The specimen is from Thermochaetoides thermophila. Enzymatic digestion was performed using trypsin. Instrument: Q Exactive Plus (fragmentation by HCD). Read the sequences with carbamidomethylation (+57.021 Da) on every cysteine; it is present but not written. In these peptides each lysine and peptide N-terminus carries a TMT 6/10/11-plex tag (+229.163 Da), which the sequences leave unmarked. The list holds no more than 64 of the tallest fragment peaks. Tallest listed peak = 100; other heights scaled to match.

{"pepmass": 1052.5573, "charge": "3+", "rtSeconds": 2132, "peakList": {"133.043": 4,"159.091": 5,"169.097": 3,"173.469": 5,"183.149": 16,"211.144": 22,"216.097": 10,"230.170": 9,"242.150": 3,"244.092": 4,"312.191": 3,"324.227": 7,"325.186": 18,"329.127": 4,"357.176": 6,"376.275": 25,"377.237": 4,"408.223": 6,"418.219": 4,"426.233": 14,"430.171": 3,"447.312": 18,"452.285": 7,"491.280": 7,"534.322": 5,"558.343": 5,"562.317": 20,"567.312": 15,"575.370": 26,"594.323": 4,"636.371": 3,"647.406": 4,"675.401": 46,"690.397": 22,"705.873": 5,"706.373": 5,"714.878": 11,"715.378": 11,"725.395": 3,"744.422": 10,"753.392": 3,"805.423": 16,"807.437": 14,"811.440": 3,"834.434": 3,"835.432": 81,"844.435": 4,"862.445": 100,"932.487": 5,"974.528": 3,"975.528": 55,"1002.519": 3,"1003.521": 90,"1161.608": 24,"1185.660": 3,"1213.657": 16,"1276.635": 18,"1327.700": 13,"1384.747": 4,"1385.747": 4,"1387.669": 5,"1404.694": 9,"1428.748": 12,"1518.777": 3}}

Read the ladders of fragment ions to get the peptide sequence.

Neutral mass 3154.650 Da (precursor m/z 1052.5573, 3+).

Here is the y series, read from the C-terminus and starting from water plus a proton (19.018):
y1 376.275: +357.257 = K(+229.16)
y2 447.312: +71.037 = A
y3 575.370: +128.058 = Q
y4 690.397: +115.027 = D
y5 805.423: +115.026 = D
y6 862.445: +57.022 = G
y7 975.528: +113.083 = L/I
y8 1161.608: +186.080 = W
y9 1276.635: +115.027 = D
y10 1404.694: +128.059 = Q
MH+ - last y ion: 1750.96 = a gap of unknown composition

The b ions, taken from the N-terminus, build up from a proton (1.007):
b1 377.237: +376.230 = F with the terminal +229.16
b2 491.280: +114.043 = N
b3 562.317: +71.037 = A
b4 675.401: +113.084 = L/I
b5 835.432: +160.031 = C(+57.02)
b6 932.487: +97.055 = P
b7 1003.521: +71.034 = A
b9 1213.657: +210.136 = a gap consistent with L/I + P
b10 1327.700: +114.043 = N
b11 1428.748: +101.048 = T

Given the precursor mass, the b ion at 1428.748 and the y ion at 1404.694 break bonds that are 323.22 apart: a gap of unknown composition

So far the sequence reads FNALCPA{210.136}NT{323.22}QDWLGDDQAK, with masses in place of the unread parts. Mass does not tell L from I, so L stands for either.

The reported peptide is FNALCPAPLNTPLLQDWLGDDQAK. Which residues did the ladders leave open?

- PL: calculated 210.137, observed 210.136
- PLL: calculated 323.221, observed 323.22
Peptide mass: 3154.653 Da (calculated).

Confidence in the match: 0.99
Annotation:
* 862.445 = y6
* 1003.521 = b7
* 835.432 = b5
* 975.528 = y7
* 675.401 = b4
* 575.370 = y3
* 376.275 = y1
* 1161.608 = y8
* 690.397 = y4
* 211.144 = int PL
* 562.317 = b3
* 1276.635 = y9
* 447.312 = y2
* 325.186 = int PLN
* 183.149 = int PL-CO
* 1213.657 = b9
* 805.423 = y5
* 567.312 = int PLLQD
* 426.233 = int PLNT
* 807.437 = a5
* 1327.700 = b10
* 1428.748 = b11
* 216.097 = int NT
* 230.170 = whole tag
* 1404.694 = y10
* 452.285 = int PLLQ
* 491.280 = b2
* 324.227 = int PLL
* 357.176 = int LQD
* 1387.669 = y10-NH3
* 534.322 = a3
* 558.343 = y3-NH3
* 932.487 = b6
* 159.091 = W immonium
* 647.406 = a4
* 133.043 = C(cam) immonium
* 329.127 = int CPA
* 244.092 = int QD
* 377.237 = b1
* 594.323 = int PAPLNT
* 844.435 = y6-H2O
* 430.171 = int QDW
* 169.097 = int PA
* 636.371 = int PLNTPL
* 753.392 = int PLLQDW
* 1185.660 = a9
* 312.191 = int TPL
* 242.150 = int LQ